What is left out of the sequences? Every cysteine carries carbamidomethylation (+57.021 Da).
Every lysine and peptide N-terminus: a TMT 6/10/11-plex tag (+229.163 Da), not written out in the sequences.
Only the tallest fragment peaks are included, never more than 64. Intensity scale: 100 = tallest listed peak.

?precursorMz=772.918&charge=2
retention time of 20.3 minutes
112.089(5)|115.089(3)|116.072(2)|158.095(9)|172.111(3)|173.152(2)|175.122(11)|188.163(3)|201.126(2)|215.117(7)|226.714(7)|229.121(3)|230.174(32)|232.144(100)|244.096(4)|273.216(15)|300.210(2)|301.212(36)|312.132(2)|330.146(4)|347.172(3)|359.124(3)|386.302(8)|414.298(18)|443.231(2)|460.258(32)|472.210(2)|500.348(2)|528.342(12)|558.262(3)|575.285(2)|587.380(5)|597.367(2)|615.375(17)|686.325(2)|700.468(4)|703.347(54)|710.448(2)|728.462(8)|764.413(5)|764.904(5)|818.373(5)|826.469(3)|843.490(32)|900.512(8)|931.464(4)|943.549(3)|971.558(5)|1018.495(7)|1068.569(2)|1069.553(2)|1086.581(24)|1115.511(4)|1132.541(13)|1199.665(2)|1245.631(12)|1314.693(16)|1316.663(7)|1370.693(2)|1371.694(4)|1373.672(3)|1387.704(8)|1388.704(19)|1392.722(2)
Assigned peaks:
* 175.122 = y1
* 232.144 = y2
* 347.172 = y3
* 460.258 = y4
* 575.285 = y5
* 703.347 = y7
* 301.212 = b1
* 414.298 = b2
* 528.342 = b3
* 615.375 = b4
* 728.462 = b5
* 158.095 = y1-NH3
* 215.117 = y2-NH3
* 330.146 = y3-NH3
* 443.231 = y4-NH3
* 558.262 = y5-NH3
* 686.325 = y7-NH3
* 597.367 = b4-H2O
* 710.448 = b5-H2O
* 1068.569 = b9-NH3
* 273.216 = a1
* 386.302 = a2
* 500.348 = a3
* 587.380 = a4
* 700.468 = a5
* 764.413 = prec-NH3^2
* 201.126 = SL internal
* 229.121 = DL internal
* 244.096 = GAD internal
* 112.089 = imm R-NH3
* 230.174 = tag ion
* 764.904 = prec-NH3^2 M+1
Matches: {"AINSLNGADLDGR": "good"}
Calculated monoisotopic mass: 1543.8157 Da; Matched intensity: 66%; Cleavages seen: 11 of 12; Neutral mass: 1543.821 Da; Residues whose order the peaks leave open: G7-A8

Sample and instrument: Sample source (organism): Arabidopsis thaliana. The sample: material: whole seedlings. Proteolytic enzyme: trypsin. MS instrument: Q Exactive | fragmentation: HCD.